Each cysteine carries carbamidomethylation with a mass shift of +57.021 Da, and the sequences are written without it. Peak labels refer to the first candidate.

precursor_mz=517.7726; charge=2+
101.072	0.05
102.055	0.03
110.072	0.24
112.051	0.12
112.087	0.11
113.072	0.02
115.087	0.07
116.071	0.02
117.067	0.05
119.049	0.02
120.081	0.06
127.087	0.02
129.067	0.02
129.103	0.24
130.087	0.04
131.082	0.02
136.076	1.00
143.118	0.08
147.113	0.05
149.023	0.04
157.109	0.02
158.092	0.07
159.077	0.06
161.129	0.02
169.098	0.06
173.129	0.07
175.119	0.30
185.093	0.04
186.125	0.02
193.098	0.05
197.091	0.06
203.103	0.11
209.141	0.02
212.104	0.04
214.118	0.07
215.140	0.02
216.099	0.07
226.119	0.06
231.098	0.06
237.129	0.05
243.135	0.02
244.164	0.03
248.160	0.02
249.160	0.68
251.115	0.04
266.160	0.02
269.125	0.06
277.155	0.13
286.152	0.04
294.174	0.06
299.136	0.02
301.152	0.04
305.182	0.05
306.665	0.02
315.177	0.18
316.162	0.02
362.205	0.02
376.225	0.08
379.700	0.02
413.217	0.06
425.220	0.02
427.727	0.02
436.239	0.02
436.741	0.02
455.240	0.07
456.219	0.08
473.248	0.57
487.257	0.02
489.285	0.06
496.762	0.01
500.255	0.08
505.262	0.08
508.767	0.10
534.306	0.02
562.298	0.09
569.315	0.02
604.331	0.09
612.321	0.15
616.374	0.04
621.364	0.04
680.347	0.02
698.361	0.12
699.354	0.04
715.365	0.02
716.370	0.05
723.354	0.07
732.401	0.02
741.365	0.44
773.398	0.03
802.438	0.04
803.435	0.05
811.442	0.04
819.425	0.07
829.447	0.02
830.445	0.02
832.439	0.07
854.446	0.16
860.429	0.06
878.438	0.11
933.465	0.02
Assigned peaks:
175.119  y1 +R
473.248  y5
237.129  y5^2+
315.177  y6^2+ +R
379.700  y7^2+ +E
436.239  y8^2+ +I
277.155  b2 +YI
562.298  b4 +ER
716.370  b6 +PG
773.398  b7 +G
860.429  b8 +S
157.109  y1-18
158.092  y1-17
455.240  y5-18
456.219  y5-17
612.321  y6-17
306.665  y6-17^2+
741.365  y7-17
854.446  y8-17
427.727  y8-17^2+
698.361  b6-18
699.354  b6-17
249.160  a2
534.306  a4
508.767  precursor-18^2+
212.104  int(PGG)
215.140  int(IE-28)
243.135  int(IE)
286.152  int(ER)
299.136  int(PGGS)
102.055  immonium E
112.087  immonium R-17
136.076  immonium Y
436.741  y8^2+ iso1
Best candidate: YIERPGGSR
Confidence in the match: 0.99
Modified residues: none | Molecular formula: C44H71N15O14 | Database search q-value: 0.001 | Protein's organism: Neurospora crassa

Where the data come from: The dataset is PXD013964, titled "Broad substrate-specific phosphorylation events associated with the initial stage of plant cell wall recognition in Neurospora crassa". The material is from Neurospora crassa. Experimental condition: strain: FGSC 2489; genotype: wild type; medium: Vogel's salts, pre-grown on 2% sucrose; treatment: D-galacturonic acid + L-rhamnose; dose: 1 mM each; time: 2 minute. The protein sample was treated with trypsin for digestion. The instrument used was Q Exactive.